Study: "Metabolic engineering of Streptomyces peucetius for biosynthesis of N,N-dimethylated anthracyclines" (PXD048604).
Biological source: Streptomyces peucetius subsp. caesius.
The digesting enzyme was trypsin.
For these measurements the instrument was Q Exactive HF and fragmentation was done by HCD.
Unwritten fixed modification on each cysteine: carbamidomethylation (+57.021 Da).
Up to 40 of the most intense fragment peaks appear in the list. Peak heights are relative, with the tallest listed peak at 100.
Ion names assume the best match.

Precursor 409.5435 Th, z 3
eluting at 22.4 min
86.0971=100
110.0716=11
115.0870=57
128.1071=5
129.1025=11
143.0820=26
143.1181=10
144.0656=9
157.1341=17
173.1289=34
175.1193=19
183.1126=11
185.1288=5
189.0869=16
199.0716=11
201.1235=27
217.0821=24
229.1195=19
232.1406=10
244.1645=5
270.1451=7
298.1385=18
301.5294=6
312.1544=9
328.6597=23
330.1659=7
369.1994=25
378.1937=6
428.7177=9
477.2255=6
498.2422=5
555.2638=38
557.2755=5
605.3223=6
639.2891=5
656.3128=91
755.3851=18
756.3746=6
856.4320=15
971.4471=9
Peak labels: 175.1193 y_1, 232.1406 y_2, 369.1994 y_3, 498.2422 y_4, 555.2638 y_5, 656.3128 y_6, 328.6597 y_6 2+, 755.3851 y_7, 378.1937 y_7 2+, 856.4320 y_8, 428.7177 y_8 2+, 971.4471 y_9, 143.0820 b_2, 639.2891 y_6-NH3, 477.2255 y_9-H2O 2+, 115.0870 a_2, 157.1341 internal AI-CO, 173.1289 internal TV-CO, 183.1126 internal TV-H2O, 185.1288 internal AI, 189.0869 internal DT-CO, 199.0716 internal DT-H2O, 201.1235 internal TV, 217.0821 internal DT, 229.1195 internal ID, 312.1544 internal IDT-H2O, 330.1659 internal IDT, 86.0971 imm(L/I), 110.0716 imm(H)
Candidate peptides:
  AAIDTVTGEHGR 99%
Mods: none
Calculated monoisotopic mass: 1225.6051 Da
Error: +2.9 ppm
Explained intensity: 88%
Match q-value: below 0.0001
Measured neutral mass: 1225.609 Da